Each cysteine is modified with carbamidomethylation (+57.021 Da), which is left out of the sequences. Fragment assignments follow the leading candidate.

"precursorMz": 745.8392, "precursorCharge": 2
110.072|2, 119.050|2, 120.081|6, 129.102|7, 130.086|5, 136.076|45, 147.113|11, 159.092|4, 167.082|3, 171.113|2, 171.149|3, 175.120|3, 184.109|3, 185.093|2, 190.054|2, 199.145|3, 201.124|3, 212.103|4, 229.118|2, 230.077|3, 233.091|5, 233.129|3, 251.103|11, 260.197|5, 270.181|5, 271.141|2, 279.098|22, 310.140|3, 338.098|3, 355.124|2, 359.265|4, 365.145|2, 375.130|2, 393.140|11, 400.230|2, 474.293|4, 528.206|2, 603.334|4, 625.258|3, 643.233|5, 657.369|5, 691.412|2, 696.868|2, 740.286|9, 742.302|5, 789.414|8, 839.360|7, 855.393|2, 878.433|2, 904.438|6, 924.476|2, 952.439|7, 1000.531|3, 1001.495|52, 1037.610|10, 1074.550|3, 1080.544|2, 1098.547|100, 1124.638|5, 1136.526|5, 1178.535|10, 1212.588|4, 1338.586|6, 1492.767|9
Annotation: {"y1 +K": 147.113, "y2 +I": 260.197, "y3 +V": 359.265, "y4 +D": 474.293, "y5 +E": 603.334, "y6 +W": 789.414, "y7 +D": 904.438, "y8 +P": 1001.495, "y9 +P": 1098.547, "y10 +N": 1212.588, "b2 +YD": 279.098, "b3 +N": 393.140, "y1-H2O": 129.102, "y1-NH3": 130.086, "y9-H2O": 1080.544, "b3-H2O": 375.130, "a2": 251.103, "a3": 365.145, "internal NP-CO": 184.109, "internal NP": 212.103, "internal DN": 230.077, "internal PPD": 310.140, "internal PDWE": 528.206, "internal PPDWE": 625.258, "internal PDWED": 643.233, "internal PPDWED": 740.286, "internal PDWEDV": 742.302, "immonium Y": 136.076, "immonium W": 159.092}
Possible sequences:
* YDNPPDWEDVIK | 90%
Modified residues: none; Calculated mass: 1489.6725 Da; Precursor error: -5.8 ppm; Explained intensity: 72%; From protein: ABC transporter domain-containing protein (SMACR_02792, A0A8S8ZVH1); Organism: Sordaria macrospora; Residues the ladder does not order: Y1-D2

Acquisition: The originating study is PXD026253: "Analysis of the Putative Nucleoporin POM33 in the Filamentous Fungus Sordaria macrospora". Taxonomy: Sordaria macrospora. The study asks which proteins interact with the putative nucleoporin POM33 in Sordaria macrospora, and whether it anchors the STRIPAK complex. TagRFP-T pulldowns from a POM33-TagRFP-T complemented deletion strain were compared with a free TagRFP-T control strain, with three biological replicates in two independent experiments, followed by label-free quantification. The sample: material: mycelium; medium: biomalt maize medium (BMM), liquid; time: 3 days growth; extract: anti-TagRFP-T pulldown, in-gel tryptic digest. Peptides were generated by digestion with trypsin. Data were collected on Q Exactive HF. The peak lists were processed by MaxQuant, which moves fragments of known charge to their 1+ m/z.